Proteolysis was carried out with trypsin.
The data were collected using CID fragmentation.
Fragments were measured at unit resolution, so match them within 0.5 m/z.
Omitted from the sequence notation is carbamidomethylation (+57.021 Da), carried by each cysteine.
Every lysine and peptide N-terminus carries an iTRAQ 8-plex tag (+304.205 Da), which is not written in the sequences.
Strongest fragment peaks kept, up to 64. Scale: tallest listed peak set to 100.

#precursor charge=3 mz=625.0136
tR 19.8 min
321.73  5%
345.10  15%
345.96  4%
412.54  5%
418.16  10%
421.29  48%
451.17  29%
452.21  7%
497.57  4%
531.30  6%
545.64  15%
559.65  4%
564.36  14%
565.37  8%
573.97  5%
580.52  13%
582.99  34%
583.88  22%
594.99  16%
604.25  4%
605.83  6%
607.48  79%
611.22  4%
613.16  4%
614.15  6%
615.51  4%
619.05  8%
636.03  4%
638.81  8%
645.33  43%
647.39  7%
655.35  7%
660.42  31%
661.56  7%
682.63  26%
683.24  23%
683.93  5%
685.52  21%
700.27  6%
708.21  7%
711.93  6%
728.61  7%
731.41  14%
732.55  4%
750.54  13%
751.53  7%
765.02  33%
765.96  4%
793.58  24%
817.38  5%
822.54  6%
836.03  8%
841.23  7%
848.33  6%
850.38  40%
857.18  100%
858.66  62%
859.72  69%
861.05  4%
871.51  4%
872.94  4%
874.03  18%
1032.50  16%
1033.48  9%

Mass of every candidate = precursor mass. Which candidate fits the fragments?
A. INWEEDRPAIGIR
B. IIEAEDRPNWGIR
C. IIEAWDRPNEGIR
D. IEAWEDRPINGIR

C, i.e. IIEAWDRPNEGIR.

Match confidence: high
Fragment annotation:
- 607.48: y10++
- 421.29: y7++
- 850.38: b12++
- 765.02: b10++
- 660.42: b3
- 793.58: b11++
- 594.99: b7++
- 1032.50: b6
- 345.10: y3
- 731.41: b4
- 418.16: b1
- 1033.48: b6 13C
- 619.05: p-H2O+++
- 661.56: b3 13C
- 531.30: b2
- 732.55: b4 13C